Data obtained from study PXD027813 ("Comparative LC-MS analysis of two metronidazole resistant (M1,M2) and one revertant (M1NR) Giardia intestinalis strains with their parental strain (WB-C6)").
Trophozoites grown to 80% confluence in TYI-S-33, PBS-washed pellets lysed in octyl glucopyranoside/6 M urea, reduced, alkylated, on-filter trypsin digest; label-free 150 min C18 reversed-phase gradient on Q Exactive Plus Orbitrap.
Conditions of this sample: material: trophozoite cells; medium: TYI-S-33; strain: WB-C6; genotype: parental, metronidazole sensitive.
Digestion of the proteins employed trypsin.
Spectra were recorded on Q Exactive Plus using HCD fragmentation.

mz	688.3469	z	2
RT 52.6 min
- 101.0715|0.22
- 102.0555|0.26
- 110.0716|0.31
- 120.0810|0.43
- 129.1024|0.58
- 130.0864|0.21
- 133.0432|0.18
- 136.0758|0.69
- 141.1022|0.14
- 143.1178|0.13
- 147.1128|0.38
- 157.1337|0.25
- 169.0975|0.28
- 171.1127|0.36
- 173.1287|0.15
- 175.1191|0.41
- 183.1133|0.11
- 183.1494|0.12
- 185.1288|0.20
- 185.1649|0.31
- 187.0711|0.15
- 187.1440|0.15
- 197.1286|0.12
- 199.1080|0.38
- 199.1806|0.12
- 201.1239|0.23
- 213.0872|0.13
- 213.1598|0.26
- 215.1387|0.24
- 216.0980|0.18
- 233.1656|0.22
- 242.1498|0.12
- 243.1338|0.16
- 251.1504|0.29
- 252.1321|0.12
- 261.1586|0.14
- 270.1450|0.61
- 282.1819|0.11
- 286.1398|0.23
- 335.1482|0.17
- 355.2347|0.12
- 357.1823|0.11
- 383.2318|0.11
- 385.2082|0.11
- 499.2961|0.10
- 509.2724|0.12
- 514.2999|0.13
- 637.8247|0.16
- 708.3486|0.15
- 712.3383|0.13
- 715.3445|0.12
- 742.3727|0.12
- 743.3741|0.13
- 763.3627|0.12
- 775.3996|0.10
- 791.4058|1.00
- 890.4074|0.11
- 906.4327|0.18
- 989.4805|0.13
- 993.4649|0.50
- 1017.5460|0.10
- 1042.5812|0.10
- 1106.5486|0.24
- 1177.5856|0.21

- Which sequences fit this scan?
  TPALSDPNYIER
Conf.: almost certain

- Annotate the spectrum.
  immonium E (102.0555) | immonium Y (136.0758) | a(2) (171.1127) | y(1) (175.1191) | b(2) (199.1080) | a(3) (242.1498) | b(3)-H2O (252.1321) | b(3) (270.1450) | internal-PAL (282.1819) | a(4) (355.2347) | b(4) (383.2318) | y(11)++ (637.8247) | y(6) (791.4058) | y(7) (906.4327) | y(8) (993.4649) | y(9) (1106.5486) | y(10) (1177.5856)